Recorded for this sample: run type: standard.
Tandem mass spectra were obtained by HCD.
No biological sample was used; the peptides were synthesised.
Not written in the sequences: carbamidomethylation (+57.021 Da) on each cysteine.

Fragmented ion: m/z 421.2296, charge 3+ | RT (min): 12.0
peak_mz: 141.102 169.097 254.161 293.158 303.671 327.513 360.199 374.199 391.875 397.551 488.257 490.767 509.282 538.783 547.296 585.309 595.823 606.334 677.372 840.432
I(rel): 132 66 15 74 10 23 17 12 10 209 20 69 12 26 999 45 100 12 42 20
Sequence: APPRPSAPQQGR
Conf.: 0.99
Calculated mass: 1260.6687 Da
Backbone bonds with an ion: 7 of 11
Assigned peaks: 141.102: a2, 169.097: b2, 254.161: internal PR, 293.158: y5 2+, 303.671: b6 2+, 360.199: y3, 397.551: y11 3+, 488.257: y4, 509.282: internal PRPSA, 538.783: y10-NH3 2+, 547.296: y10 2+, 585.309: y5, 595.823: y11 2+, 606.334: b6, 677.372: b7, 840.432: y8